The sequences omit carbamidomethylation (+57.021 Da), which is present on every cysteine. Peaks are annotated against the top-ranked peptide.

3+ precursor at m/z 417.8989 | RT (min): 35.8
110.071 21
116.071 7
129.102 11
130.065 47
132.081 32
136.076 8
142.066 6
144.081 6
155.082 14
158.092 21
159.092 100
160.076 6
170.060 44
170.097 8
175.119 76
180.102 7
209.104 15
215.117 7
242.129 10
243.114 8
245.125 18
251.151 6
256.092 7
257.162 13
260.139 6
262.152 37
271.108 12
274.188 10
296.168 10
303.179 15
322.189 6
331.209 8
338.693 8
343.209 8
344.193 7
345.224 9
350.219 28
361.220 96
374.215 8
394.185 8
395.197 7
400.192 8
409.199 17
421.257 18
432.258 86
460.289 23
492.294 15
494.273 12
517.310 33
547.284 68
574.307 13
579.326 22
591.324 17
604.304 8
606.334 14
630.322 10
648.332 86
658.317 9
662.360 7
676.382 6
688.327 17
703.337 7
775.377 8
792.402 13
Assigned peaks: [(361.220, "y3+"), (175.119, "y1+"), (262.152, "y2+"), (517.310, "y5+"), (350.219, "b3+"), (460.289, "y4+"), (110.071, "imm(H)"), (158.092, "y1-NH3+"), (245.125, "y2-NH3+"), (421.257, "b4+"), (492.294, "b5+"), (606.334, "b6+"), (792.402, "b8+"), (775.377, "b8-NH3+"), (343.209, "y3-H2O+"), (394.185, "int(HAAN)"), (344.193, "y3-NH3+"), (322.189, "int(LHA)")]
Best candidate: VLHAANEGVVSR, 99%
Mods: none
Formula: C53H90N18O17
Theoretical neutral mass: 1250.6731 Da
Error: +1.4 ppm
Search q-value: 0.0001
Species: Mycobacterium tuberculosis
Residues the ladder does not order: V1-H3
Apparently also in the isolation window: ATAPYGVR (2+), giving y2+ 274.188, y3+ 331.209, y4+ 494.273, y5+ 591.324, y6+ 662.360

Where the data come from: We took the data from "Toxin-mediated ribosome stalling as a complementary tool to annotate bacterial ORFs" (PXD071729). The sample is from Mycobacterium tuberculosis H37Rv. The digest was prepared with trypsin. The peptides were measured on Orbitrap Eclipse.